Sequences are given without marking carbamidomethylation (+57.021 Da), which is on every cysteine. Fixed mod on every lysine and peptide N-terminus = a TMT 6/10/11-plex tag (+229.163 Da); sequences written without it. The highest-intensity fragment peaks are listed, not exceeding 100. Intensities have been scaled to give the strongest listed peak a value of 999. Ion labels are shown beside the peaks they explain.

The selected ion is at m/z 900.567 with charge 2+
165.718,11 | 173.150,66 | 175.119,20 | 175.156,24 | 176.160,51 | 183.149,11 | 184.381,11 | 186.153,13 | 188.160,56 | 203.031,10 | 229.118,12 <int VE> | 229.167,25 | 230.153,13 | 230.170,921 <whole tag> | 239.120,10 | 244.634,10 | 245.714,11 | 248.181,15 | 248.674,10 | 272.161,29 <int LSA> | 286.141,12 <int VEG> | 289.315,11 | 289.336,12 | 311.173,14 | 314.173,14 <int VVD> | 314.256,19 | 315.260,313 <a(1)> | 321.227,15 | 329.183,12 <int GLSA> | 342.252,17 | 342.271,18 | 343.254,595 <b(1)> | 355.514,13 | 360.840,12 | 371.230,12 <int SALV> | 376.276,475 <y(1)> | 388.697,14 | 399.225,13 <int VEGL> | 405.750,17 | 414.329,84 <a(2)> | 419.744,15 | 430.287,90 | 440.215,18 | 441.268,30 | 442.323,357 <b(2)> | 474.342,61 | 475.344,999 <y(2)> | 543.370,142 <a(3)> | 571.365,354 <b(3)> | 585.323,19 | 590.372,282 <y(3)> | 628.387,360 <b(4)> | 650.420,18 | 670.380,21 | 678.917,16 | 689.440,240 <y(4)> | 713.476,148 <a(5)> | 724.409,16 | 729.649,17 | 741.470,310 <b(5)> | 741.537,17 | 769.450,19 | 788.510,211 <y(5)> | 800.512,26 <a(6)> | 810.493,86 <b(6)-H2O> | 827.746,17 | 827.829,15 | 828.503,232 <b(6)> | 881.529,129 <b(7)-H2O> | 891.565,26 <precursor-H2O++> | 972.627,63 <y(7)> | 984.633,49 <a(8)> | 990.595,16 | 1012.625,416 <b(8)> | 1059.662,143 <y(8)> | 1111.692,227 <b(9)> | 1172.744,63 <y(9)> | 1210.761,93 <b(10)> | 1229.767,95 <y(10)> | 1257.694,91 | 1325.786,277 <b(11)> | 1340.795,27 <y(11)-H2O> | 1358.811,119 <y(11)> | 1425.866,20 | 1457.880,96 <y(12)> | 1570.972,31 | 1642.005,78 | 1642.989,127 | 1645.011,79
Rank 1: LVEGLSALVVDVK, secure
Modified residues: only the fixed ones | Elemental formula: C77[13C]8H148N16[15N]2O23 | Explained intensity: 86% | Bonds covered: 11 of 12 | Protein: Thymidine phosphorylase (TYMP, P19971) | Residues: 223-235 | Residues the ladder does not order: A7-L8

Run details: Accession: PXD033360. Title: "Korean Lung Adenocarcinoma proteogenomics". Material from Homo sapiens was analysed. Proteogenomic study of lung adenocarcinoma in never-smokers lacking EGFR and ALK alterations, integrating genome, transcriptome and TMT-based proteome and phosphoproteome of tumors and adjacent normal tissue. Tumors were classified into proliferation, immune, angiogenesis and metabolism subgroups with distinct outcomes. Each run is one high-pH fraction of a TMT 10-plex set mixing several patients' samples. Recorded for this sample: material: lung tissue; clinical group: never-smoker lung adenocarcinoma without EGFR or ALK alteration; extract: tryptic peptides, high-pH reversed-phase fraction, global proteome; fraction: 18. The sample was digested using trypsin. Fragmentation by HCD; spectra measured on Q Exactive.